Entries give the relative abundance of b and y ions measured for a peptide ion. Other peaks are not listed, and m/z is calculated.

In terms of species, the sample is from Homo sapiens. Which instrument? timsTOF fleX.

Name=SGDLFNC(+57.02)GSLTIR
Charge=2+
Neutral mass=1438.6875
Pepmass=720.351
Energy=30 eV
mass/charge	I	Ion
260.088	54	b3
288.203	34	y2
373.172	65	b4
389.251	62	y3
520.240	41	b5
589.367	41	y5
634.283	41	b6
646.388	35	y6
794.314	48	b7
806.419	67	y7
920.462	65	y8
938.367	45	b9
1051.451	23	b10
1067.530	100	y9
1265.583	18	b12
1295.641	33	y11

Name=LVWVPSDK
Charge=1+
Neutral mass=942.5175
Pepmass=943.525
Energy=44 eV
mass/charge	I	Ion
349.172	4	y3
399.239	30	b3
446.225	100	y4
498.307	27	b4
545.293	9	y5
595.360	13	b5
731.372	27	y6

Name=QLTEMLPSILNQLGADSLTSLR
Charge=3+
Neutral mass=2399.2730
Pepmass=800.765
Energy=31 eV
mass/charge	I	Ion
343.198	56	b3
375.235	86	y3
476.283	66	y4
580.817	74	y11++
589.367	31	y5
603.281	50	b5
637.839	100	y12++
676.399	50	y6
694.381	67	y13++
716.365	75	b6
791.426	47	y7
794.439	47	y15++
842.965	83	y16++
862.463	47	y8
899.507	30	y17++
900.450	36	b8
919.484	62	y9
1013.534	22	b9
1032.568	44	y10
1080.073	58	y20++
1126.618	52	b10
1160.627	72	y11
1240.661	29	b11
1274.670	45	y12
1387.754	13	y13

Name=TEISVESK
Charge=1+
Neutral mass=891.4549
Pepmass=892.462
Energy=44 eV
mass/charge	I	Ion
344.182	78	b3
363.187	10	y3
431.214	61	b4
462.256	100	y4
530.282	26	b5
549.288	42	y5
659.325	43	b6
662.372	15	y6
746.357	30	b7
791.415	56	y7

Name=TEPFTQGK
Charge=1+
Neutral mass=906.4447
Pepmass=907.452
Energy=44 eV
mass/charge	I	Ion
328.150	45	b3
332.193	41	y3
433.241	47	y4
576.266	31	b5
580.309	25	y5
677.362	100	y6
704.325	42	b6
761.346	48	b7
806.404	6	y7

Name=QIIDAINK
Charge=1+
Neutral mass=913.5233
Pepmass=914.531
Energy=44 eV
mass/charge	I	Ion
242.150	47	b2
261.156	54	y2
355.234	57	b3
445.277	34	y4
470.261	64	b4
541.298	100	b5
560.304	55	y5
654.382	69	b6
673.388	39	y6
768.425	76	b7

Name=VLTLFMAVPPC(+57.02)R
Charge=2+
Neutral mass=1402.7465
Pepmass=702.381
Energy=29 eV
mass/charge	I	Ion
529.255	100	y4
628.324	16	y5
699.361	54	y6
776.438	54	b7
830.401	27	y7
875.506	31	b8

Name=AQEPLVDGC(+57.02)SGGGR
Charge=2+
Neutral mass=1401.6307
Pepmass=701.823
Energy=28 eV
mass/charge	I	Ion
329.146	30	b3
346.183	59	y4
539.282	83	b5
650.267	71	y7
765.294	99	y8
864.363	84	y9
970.430	46	b9
977.447	84	y10
1074.500	100	y11
1171.505	11	b12
1203.542	28	y12

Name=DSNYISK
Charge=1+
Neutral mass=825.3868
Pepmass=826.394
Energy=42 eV
mass/charge	I	Ion
234.145	62	y2
317.109	42	b3
347.229	55	y3
480.173	100	b4
510.292	30	y4
593.257	57	b5
680.289	61	b6
711.367	6	y6

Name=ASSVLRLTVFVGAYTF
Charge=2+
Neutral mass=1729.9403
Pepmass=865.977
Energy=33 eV
mass/charge	I	Ion
430.197	58	y3
458.261	72	b5
727.446	92	b7
804.393	48	y7
1004.509	28	y9
1273.694	100	y11